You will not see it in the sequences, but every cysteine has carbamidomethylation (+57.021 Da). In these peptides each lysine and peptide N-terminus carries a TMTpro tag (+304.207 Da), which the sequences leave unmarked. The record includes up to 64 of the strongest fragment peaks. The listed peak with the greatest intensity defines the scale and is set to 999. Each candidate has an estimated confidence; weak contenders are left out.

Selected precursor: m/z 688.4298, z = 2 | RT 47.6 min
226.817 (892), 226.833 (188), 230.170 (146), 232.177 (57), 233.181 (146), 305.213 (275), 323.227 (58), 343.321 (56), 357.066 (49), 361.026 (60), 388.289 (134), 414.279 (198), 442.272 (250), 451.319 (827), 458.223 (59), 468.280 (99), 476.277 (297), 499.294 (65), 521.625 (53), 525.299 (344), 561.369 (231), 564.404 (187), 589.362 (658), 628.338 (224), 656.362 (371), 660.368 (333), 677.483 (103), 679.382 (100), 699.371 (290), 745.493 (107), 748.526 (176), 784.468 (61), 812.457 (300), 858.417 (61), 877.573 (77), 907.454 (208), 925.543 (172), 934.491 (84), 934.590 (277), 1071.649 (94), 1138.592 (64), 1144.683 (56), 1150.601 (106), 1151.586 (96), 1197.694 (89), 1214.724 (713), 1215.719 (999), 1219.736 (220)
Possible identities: {"HGEALLK": "confident"}
PTMs: only the fixed ones
Chemical formula: C50[13C]14H108N12[15N]4O16
Mass error: -2.2 ppm
Intensity explained: 33%
Backbone bonds with an ion: 6 of 6
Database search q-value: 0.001
Measured neutral mass: 1374.845 Da
Residues the ladder does not order: none
Fragment ions: 451.319 y(1); 564.404 y(2); 677.483 y(3); 748.526 y(4); 877.573 y(5); 934.590 y(6); 442.272 b(1); 499.294 b(2); 628.338 b(3); 699.371 b(4); 812.457 b(5); 925.543 b(6); 414.279 a(1); 784.468 a(5); 305.213 cleaved tag

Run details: Digestion enzyme: trypsin. The experiment used Orbitrap Fusion Lumos as its mass spectrometer.